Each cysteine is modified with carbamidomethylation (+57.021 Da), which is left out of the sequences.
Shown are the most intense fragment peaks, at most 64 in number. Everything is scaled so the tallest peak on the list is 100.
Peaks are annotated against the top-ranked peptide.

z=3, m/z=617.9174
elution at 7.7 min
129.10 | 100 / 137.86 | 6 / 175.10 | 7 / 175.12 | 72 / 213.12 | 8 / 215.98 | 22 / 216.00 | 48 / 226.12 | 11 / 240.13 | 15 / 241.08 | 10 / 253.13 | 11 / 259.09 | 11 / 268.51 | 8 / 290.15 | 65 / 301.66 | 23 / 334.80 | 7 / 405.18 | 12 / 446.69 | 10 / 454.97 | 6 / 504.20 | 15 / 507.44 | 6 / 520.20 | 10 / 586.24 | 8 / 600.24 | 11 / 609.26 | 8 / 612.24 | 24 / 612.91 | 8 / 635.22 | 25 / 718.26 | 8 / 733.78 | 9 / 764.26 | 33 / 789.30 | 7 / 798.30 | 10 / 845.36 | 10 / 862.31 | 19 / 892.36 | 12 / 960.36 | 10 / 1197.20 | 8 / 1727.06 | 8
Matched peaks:
175.12: y1
290.15: y2
405.18: y3
520.20: y4
635.22: y5
764.26: y6
892.36: y7
446.69: y7²⁺
504.20: y8²⁺
862.31: y14²⁺
845.36: b7
960.36: b8
609.26: b10²⁺
789.30: y13-NH3²⁺
240.13: b2-H2O
612.24: precursor-NH3³⁺
241.08: int EE-H2O
259.09: int EE
Putative peptide: KEEEEAEDKEDDDDR
Confidence: 0.99
PTMs: none
Calculated monoisotopic mass: 1850.7290 Da
Error: +0.7 ppm
Intensity explained: 53%
Cleavages seen: 9 of 14
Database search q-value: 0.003
Species: Mus musculus
Order taken from the database: E2-E7

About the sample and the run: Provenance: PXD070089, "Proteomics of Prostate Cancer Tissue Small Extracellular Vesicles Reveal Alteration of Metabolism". This sample is of Mus musculus origin. Recorded for this sample: material: prostate tissue small extracellular vesicles; extract: ultracentrifugation with iodixanol density cushion. The sample was digested using trypsin. Fragmentation was carried out by HCD, with Q Exactive HF as the instrument.